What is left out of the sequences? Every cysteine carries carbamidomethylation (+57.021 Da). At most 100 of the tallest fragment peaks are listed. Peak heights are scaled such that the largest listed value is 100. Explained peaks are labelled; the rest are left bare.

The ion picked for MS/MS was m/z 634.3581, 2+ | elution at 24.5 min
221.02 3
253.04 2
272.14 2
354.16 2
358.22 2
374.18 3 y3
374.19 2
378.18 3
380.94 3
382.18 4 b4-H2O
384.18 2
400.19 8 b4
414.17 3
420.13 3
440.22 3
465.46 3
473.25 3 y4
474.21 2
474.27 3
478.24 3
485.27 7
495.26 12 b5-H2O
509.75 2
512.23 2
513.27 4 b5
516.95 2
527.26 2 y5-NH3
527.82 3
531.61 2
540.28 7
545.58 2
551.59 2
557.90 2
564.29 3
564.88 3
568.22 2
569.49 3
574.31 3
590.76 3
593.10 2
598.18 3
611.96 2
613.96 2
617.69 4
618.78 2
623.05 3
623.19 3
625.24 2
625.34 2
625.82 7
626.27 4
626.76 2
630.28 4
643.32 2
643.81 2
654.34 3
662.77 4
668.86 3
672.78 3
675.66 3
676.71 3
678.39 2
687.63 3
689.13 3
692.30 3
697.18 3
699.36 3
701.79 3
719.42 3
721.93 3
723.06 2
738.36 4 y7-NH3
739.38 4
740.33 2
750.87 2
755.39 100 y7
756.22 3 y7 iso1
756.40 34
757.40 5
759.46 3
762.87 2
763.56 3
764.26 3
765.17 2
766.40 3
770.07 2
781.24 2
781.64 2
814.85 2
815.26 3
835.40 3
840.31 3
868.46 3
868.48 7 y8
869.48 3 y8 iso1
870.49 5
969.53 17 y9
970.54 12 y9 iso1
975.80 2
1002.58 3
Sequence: GLQTLPNAVAQR (confidence 0.90)
Modified residues: none; Chemical formula: C54H94N18O17; Intensity explained: 39%; Bonds covered: 5 of 11; Protein match: Protoporphyrinogen oxidase (F5BT24)

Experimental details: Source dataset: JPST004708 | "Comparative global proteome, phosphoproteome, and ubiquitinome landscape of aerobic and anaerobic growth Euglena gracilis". The sample was sourced from Euglena gracilis. Euglena gracilis cells were grown aerobically in nitrogen-free medium and then shifted to sealed, dark, non-shaken anaerobic incubation for 2 days, to study metabolic adaptation to anoxia. Global proteome, phosphoproteome and ubiquitome were profiled with three biological replicates per condition; these runs are the ubiquitinome (K-GG enriched) set. Digestion enzyme: trypsin. Fragments were measured at unit resolution, so match them within 0.5 m/z.